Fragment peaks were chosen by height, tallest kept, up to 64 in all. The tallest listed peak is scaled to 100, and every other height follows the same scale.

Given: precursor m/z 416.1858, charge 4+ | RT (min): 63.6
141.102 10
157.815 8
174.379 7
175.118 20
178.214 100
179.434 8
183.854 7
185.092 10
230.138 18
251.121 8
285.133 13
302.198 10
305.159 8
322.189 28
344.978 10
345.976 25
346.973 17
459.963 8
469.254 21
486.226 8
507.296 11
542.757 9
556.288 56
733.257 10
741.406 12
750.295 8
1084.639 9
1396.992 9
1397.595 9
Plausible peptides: {"MFHDDSMK(gg)SFFR": "90%"}
Mods: a diglycine remnant of ubiquitin on K8
Monoisotopic mass: 1660.7126 Da
Precursor error: +0.9 ppm
Explained intensity: 32%
Backbone bonds with an ion: 5 of 11
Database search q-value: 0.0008
Protein: Chromatin assembly factor 1 subunit B (CHAF1B, Q13112)
Location: 227-238
Taxon: Homo sapiens
Observed mass: 1660.714 Da
Annotation:
556.288 y4+
322.189 y2+
469.254 y3+
175.118 y1+
733.257 b6+
305.159 y2-NH3+
251.121 a2+

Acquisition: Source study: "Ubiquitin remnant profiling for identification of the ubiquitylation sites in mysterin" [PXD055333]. Derived from Homo sapiens. Sample conditions: strain: HEK293T; material: cells; genotype: mysterin RING finger and RZ finger mutant (H4014N/H4509A) overexpression; extract: K-ε-GG ubiquitin remnant peptide enrichment. The protein sample was treated with trypsin for digestion. Acquired on Orbitrap Fusion Lumos with HCD.